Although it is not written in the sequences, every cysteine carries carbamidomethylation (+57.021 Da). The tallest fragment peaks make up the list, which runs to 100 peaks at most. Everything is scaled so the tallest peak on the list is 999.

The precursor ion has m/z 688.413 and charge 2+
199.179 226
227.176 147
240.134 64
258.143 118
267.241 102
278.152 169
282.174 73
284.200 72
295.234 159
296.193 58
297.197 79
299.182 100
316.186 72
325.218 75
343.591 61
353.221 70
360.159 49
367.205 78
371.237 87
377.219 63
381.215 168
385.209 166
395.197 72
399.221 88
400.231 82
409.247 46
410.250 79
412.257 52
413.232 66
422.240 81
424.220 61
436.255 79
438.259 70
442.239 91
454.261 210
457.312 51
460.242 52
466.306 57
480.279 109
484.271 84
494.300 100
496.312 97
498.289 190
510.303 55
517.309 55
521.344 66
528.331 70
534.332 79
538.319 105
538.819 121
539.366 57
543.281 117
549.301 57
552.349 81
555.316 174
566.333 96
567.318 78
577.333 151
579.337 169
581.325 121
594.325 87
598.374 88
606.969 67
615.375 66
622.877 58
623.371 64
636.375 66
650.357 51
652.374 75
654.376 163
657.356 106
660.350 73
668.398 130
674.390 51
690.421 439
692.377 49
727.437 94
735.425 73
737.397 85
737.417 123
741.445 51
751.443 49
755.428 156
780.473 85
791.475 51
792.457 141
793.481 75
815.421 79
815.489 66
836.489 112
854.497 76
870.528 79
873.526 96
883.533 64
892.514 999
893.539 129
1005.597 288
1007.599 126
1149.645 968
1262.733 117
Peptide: ILGSLTTLTVVMK
Chance of being right: 99%
Matched intensity: 39%
Cleavages seen: 10 of 12
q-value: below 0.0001
Source protein: Argininosuccinate lyase (argH, Q9A683)
Taxon: Caulobacter vibrioides
Precursor neutral mass: 1374.811 Da
Interpreted peaks: 199.179 a2 | 227.176 b2 | 240.134 int(LGS-H2O) | 258.143 int(LGS) | 278.152 y2 | 284.200 b3 | 316.186 int(LTT) | 353.221 b4-H2O | 377.219 y3 | 466.306 b5-H2O | 494.300 y9-H2O++ | 566.333 y11-H2O++ | 577.333 y5 | 622.877 y12-H2O++ | 668.398 b7-H2O | 690.421 y6 | 791.475 y7 | 892.514 y8 | 1005.597 y9 | 1149.645 y11 | 1262.733 y12

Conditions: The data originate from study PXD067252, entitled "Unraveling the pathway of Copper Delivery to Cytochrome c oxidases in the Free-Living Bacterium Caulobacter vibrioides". The biological material was derived from Caulobacter vibrioides NA1000. Sample conditions: strain: NA1000; material: whole cells. Enzymatic digestion was performed using trypsin. Data acquired on timsTOF Pro.